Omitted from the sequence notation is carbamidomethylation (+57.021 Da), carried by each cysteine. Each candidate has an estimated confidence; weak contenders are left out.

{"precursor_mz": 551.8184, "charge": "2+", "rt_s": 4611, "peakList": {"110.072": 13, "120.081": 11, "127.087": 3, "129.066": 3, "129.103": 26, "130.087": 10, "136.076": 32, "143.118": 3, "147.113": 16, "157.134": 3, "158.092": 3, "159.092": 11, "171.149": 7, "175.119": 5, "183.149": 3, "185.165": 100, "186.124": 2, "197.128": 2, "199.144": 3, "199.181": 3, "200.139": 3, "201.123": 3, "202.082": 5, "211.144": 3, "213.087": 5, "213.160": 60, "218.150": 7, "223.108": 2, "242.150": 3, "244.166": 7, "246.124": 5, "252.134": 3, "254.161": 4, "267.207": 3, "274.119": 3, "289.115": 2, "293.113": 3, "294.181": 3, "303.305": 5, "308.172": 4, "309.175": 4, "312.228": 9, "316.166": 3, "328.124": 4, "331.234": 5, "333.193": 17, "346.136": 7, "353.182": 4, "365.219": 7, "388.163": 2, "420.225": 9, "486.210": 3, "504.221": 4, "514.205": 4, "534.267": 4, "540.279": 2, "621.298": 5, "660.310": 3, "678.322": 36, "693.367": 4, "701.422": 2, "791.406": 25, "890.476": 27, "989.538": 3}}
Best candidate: IVVLGSNSWK 99%
Modified residues: none | Mass error: +3.6 ppm | Taxon: Mus musculus | Neutral mass: 1101.622 Da | Residues the ladder does not order: none
Assigned peaks: 147.113: y(1), 333.193: y(2), 420.225: y(3), 534.267: y(4), 621.298: y(5), 678.322: y(6), 791.406: y(7), 890.476: y(8), 989.538: y(9), 213.160: b(2), 312.228: b(3), 129.103: y(1)-H2O, 130.087: y(1)-NH3, 316.166: y(2)-NH3, 660.310: y(6)-H2O, 185.165: a(2), 171.149: internal VV-CO, 199.144: internal VV, 202.082: internal SN, 246.124: internal SW-CO, 274.119: internal SW, 289.115: internal SNS, 346.136: internal GSNS, 388.163: internal NSW, 159.092: W immonium

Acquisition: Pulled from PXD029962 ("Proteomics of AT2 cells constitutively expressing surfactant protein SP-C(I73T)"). Sample: Mus musculus. The sample: strain: C57BL/6J; material: isolated lung alveolar type 2 cells; genotype: Sftpc I73T knock-in with Emc3 deletion in AT2 cells (I73T/CreERT;Emc3 flox/flox). Proteolysis was carried out with trypsin. Note that the data were acquired on Q Exactive HF with HCD fragmentation.